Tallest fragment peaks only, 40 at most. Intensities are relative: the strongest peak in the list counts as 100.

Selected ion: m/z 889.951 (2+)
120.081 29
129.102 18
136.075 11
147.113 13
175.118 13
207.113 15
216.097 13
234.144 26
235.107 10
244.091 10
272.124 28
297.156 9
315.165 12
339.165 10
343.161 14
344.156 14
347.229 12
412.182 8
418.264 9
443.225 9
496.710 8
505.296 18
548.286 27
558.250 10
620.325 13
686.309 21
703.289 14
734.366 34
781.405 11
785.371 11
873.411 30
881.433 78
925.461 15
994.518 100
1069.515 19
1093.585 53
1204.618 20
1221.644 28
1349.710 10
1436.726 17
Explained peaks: y1 +K (147.11); y2 +S (234.14); y3 +L (347.23); y4 +A (418.26); y5 +S (505.30); y6 +D (620.33); y7 +N (734.37); y8 +F (881.43); y9 +L (994.52); y10 +V (1093.59); y11 +Q (1221.64); y12 +Q (1349.71); y13 +S (1436.73); b3 +VDG (272.12); b4 +A (343.16); b6 +SQ (558.25); b7 +Q (686.31); b8 +V (785.37); y1-H2O (129.10); y11-NH3 (1204.62); b5-H2O (412.18); a4 (315.17); internal SQ (216.10); internal DGA (244.09); internal SQQ (344.16); internal SQQV (443.23); imm. F (120.08)
Shortlist:
* VDGASQQVLFNDSALSK - 0.99
Modifications: none; Formula: C76H123N21O28; Theoretical neutral mass: 1777.8846 Da; Matched intensity: 77%; Backbone bonds with an ion: 14 of 16; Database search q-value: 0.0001; Source protein: Lipoprotein (VC_1895, Q9KQV3)

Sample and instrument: Organism(s): Vibrio cholerae O1 biovar El Tor str. N16961. The sample: material: cell lysate immunoprecipitate; genotype: wild type with empty vector control; treatment: anti-FLAG pull-down; medium: LB; time: mid-log phase. enzyme=trypsin. Peptides were fragmented with HCD and the spectra were recorded on Q Exactive Plus.